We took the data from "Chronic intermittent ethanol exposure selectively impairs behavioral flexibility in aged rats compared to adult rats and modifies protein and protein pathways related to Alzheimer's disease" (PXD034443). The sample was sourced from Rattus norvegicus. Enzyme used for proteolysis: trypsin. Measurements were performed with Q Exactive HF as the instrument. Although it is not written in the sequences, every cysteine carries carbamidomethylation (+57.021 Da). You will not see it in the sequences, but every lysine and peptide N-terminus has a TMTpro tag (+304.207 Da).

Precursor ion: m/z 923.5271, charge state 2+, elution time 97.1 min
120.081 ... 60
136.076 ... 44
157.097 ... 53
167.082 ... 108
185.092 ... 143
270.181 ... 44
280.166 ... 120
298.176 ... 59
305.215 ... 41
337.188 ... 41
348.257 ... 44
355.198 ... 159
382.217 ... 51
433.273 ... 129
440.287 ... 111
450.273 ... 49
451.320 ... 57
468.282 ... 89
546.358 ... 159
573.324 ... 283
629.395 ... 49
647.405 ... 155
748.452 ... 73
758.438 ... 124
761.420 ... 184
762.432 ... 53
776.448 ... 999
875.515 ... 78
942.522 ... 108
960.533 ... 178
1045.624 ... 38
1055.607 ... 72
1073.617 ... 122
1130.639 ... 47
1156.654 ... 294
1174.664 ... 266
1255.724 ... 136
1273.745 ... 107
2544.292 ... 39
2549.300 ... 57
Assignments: y_6 at 573.324, b_1 at 433.273, b_2 at 546.358, b_3 at 647.405, b_4 at 776.448, b_6 at 960.533, b_7 at 1073.617, b_8 at 1174.664, b_3-H2O at 629.395, b_4-H2O at 758.438, b_6-H2O at 942.522, b_7-H2O at 1055.607, b_8-H2O at 1156.654, b_9-H2O at 1255.724, a_4 at 748.452, a_7 at 1045.624, internal-PS-CO at 157.097, internal-PS-H2O at 167.082, internal-PS at 185.092, internal-PSI-H2O at 280.166, internal-PSI at 298.176, internal-PSIG at 355.198, internal-PSIGL at 468.282, cleaved tag at 305.215
Peptide: QITEPSITVPSIGLS, 99%
Modifications: only the fixed ones
Elemental formula: C76[13C]7H141N17[15N]2O27
Bond coverage: 8 of 14
Source protein: Microtubule-associated protein 2 (Map2, P15146)
Residues: 239-253
Species: Rattus norvegicus
Neutral mass: 1845.040 Da
Specificity: one end was not made by the enzyme